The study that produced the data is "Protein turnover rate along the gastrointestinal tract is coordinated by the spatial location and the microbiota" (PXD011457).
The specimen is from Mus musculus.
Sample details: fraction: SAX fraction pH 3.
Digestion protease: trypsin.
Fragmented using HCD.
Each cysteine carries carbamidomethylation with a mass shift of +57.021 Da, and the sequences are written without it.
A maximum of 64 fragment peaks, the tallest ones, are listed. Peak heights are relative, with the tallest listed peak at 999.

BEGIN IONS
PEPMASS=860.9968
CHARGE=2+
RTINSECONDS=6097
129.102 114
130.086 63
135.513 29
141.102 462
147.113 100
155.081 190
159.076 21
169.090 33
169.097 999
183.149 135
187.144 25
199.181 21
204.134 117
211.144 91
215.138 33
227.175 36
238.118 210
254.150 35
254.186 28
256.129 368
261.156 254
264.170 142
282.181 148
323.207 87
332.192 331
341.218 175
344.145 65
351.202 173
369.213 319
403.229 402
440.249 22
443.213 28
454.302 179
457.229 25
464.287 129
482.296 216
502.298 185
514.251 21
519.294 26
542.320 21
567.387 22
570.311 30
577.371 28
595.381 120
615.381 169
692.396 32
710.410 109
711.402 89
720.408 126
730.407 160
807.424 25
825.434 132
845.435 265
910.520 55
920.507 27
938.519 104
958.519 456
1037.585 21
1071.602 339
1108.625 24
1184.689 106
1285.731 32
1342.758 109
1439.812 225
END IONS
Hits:
1) APLPGTLLLDDIVAAGGK | 99%
PTMs: none | Theoretical neutral mass: 1719.9771 Da | Matched intensity: 83% | Neutral mass: 1719.979 Da | Order taken from the database: A1-P2
Labelled peaks: 169.097 b2 | 141.102 a2 | 958.519 y10 | 403.229 y5 | 256.129 internal-PGT | 1071.602 y11 | 332.192 y4 | 369.213 internal-LPGT | 845.435 y9 | 261.156 y3 | 1439.812 y15 | 482.296 internal-PGTLL | 238.118 internal-PGT-H2O | 155.081 internal-PG | 502.298 y6 | 615.381 y7 | 730.407 y8 | 282.181 b3 | 264.170 b3-H2O | 183.149 internal-PL-CO | 720.408 y15++ | 595.381 internal-PGTLLL | 204.134 y2 | 129.102 y1-H2O | 1342.758 y14 | 1184.689 y12 | 147.113 y1 | 211.144 internal-PL | 711.402 y15-H2O++ | 344.145 internal-LDD | 130.086 y1-NH3 | 227.175 internal-LL | 215.138 internal-TL | 1285.731 y13 | 443.213 internal-DDIV | 254.186 a3 | 519.294 b6-H2O | 457.229 internal-LLDD | 187.144 internal-TL-CO | 159.076 internal-GT | 199.181 internal-LL-CO